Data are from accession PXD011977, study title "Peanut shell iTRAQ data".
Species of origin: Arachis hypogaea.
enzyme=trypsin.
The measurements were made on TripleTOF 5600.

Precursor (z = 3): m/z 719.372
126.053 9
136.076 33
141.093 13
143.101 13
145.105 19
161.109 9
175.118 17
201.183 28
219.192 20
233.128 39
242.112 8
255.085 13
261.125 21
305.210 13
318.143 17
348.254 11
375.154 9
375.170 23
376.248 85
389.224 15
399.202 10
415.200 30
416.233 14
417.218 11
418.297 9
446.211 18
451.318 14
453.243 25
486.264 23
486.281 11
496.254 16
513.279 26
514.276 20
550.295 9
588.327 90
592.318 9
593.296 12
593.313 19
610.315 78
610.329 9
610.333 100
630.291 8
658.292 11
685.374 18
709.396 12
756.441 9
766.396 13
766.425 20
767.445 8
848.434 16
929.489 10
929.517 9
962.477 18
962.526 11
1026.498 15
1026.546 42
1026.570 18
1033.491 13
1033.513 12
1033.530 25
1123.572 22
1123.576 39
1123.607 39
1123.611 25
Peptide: (itraq8)-APDPYNAPPYGVPPPGSR, probability 99%
Chemical formula: C92[13C]7H146N25[15N]O28 | Theoretical neutral mass: 2155.1005 Da | Intensity explained: 41% | Precursor neutral mass: 2155.094 Da | Order not fixed by the main ion series: P2-D3, P15-S17
What each peak is: imm Y (136.076) | y1 (175.118) | PGS internal (242.112) | intact tag (305.210) | PYG internal (318.143) | a1 (348.254) | b1 (376.248) | y4-NH3 (399.202) | y4 (416.233) | y5-NH3 (496.254) | y5 (513.279) | b3 (588.327) | y6-H2O (592.318) | y6-NH3 (593.296) | y6 (610.329) | b4 (685.374) | y7 (709.396) | y8 (766.425) | b5 (848.434) | y9 (929.489) | b6 (962.477) | y10 (1026.546) | b7 (1033.530) | y11 (1123.576)